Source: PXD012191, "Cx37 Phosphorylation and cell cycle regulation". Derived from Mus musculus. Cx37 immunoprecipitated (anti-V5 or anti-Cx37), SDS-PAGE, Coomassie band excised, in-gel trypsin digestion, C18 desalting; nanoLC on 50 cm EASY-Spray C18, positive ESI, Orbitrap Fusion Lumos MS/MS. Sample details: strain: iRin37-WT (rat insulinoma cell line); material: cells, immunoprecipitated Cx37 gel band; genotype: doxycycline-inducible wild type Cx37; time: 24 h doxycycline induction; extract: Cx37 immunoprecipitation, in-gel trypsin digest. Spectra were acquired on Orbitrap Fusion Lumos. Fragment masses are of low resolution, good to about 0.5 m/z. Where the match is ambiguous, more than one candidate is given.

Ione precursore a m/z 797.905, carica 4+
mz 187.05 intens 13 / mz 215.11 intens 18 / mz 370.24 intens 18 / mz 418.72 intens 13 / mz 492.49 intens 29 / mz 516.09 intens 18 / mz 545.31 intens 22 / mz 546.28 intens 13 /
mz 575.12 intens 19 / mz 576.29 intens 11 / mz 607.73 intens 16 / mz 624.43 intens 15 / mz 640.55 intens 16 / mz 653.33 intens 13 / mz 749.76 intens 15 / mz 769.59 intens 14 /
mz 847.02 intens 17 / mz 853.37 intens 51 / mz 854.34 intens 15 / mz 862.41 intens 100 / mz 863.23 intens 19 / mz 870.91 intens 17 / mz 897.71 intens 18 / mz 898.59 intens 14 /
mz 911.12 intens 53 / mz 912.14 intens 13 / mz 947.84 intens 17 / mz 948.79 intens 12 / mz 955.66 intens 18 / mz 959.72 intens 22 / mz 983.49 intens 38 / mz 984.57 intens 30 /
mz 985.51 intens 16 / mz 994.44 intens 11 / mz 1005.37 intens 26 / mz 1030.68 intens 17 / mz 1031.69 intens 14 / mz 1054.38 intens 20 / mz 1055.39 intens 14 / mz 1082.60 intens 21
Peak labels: -
Proposed peptide: none found